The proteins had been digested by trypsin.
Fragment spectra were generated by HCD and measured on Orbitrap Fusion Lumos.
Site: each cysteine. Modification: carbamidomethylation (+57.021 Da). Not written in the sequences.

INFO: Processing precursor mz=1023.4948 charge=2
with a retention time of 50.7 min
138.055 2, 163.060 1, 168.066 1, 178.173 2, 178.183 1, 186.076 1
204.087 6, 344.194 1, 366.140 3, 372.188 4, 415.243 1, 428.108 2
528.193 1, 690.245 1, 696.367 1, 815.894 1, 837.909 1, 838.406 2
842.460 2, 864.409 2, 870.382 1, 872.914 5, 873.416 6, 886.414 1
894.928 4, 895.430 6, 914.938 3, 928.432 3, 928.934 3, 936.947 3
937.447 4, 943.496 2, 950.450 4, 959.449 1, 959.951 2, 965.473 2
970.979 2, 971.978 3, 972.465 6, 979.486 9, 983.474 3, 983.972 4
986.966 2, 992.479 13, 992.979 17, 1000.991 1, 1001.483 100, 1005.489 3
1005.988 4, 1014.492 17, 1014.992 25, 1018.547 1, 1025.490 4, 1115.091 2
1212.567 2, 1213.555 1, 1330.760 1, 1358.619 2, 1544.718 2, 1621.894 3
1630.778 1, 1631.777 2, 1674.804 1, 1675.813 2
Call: KENPNLPAGQENIITAGVK and an iron(III) ion in place of three protons (+52.911 Da), position not fixed by the fragments
Conf.: 0.25
Close rivals: none in contention
Neutral mass: 2044.975 Da
What each peak is:
138.055 2 ?, 163.060 1 ?, 168.066 1 ?, 178.173 2 ?, 178.183 1 ?, 186.076 1 ?
204.087 6 ?, 344.194 1 a(3), 366.140 3 ?, 372.188 4 b(3), 415.243 1 ?, 428.108 2 ?
528.193 1 ?, 690.245 1 ?, 696.367 1 b(6), 815.894 1 ?, 837.909 1 y(16)^2+, 838.406 2 y(16)^2+ isotope
842.460 2 ?, 864.409 2 ?, 870.382 1 ?, 872.914 5 ?, 873.416 6 ?, 886.414 1 y(17)-NH3^2+
894.928 4 y(17)^2+, 895.430 6 y(17)^2+ isotope, 914.938 3 ?, 928.432 3 ?, 928.934 3 ?, 936.947 3 ?
937.447 4 ?, 943.496 2 ?, 950.450 4 b(18)^2+, 959.449 1 y(18)^2+, 959.951 2 y(18)^2+ isotope, 965.473 2 ?
970.979 2 ?, 971.978 3 ?, 972.465 6 ?, 979.486 9 ?, 983.474 3 ?, 983.972 4 ?
986.966 2 ?, 992.479 13 ?, 992.979 17 ?, 1000.991 1 ?, 1001.483 100 ?, 1005.489 3 ?
1005.988 4 ?, 1014.492 17 precursor-H2O^2+, 1014.992 25 precursor-NH3^2+, 1018.547 1 ?, 1025.490 4 ?, 1115.091 2 ?
1212.567 2 ?, 1213.555 1 ?, 1330.760 1 ?, 1358.619 2 ?, 1544.718 2 ?, 1621.894 3 ?
1630.778 1 ?, 1631.777 2 ?, 1674.804 1 y(16), 1675.813 2 y(16) isotope